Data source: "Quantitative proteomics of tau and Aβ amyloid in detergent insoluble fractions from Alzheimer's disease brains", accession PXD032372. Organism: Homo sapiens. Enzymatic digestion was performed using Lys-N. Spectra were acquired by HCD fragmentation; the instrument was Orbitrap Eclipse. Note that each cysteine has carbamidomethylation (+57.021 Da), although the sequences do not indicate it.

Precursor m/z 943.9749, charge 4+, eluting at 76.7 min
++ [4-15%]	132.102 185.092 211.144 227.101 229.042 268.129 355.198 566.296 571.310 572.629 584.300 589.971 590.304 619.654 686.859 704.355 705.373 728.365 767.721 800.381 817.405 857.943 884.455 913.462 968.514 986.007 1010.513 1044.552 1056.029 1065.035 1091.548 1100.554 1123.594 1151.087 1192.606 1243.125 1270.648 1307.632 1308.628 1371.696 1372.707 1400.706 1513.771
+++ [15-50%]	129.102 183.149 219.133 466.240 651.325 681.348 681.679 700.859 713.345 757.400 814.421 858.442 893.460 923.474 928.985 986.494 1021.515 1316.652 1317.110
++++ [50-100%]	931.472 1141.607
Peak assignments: 132.10 y1 +L, 219.13 y2 +S, 705.37 y6, 931.47 y8 +PE, 466.24 y8(2+), 1044.55 y9 +L, 1141.61 y10 +P, 571.31 y10(2+), 1270.65 y11 +E, 1371.70 y12 +T, 968.51 b11, 651.33 b14(2+) +FGE, 1400.71 b15 +V, 700.86 b15(2+), 757.40 b16(2+) +L, 814.42 b17(2+) +N, 857.94 b18(2+) +S, 893.46 b19(2+) +A, 928.99 b20(2+) +A, 619.65 b20(3+), 986.01 b21(2+) +N, 1021.52 b22(2+) +A, 681.35 b22(3+), 1065.04 b23(2+) +S, 1100.55 b24(2+) +A, 1151.09 b25(2+) +T, 767.72 b25(3+), 1316.65 b28(2+) +TTE, 817.41 y7-NH3, 913.46 y8-H2O, 1123.59 y10-H2O, 728.37 y13-NH3(2+), 211.14 b2-NH3, 884.46 b19-H2O(2+), 1056.03 b23-H2O(2+), 1091.55 b24-H2O(2+), 1192.61 b26-H2O(2+), 1243.13 b27-H2O(2+), 1307.63 b28-H2O(2+), 227.10 int. EP, 355.20 int. PEK, 584.30 int. PEKTQ, 713.35 int. PEKTQE, 681.68 b22(3+) isotope, 858.44 b18(2+) isotope, 1372.71 y12 isotope
Candidate: KVGGTKPAGGDFGEVLNSAANASATTTEPLPEKTQESL
Confidence in the match: almost certain, 99%
Bonds covered: 21 of 37
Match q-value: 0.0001
Protein match: Tumor protein D52 (TPD52, P55327)
Position in protein: 187-224
Species: Homo sapiens
Neutral mass: 3771.870 Da
Order taken from the database: K1-D11, F12-E14, P31-E32, K33-E36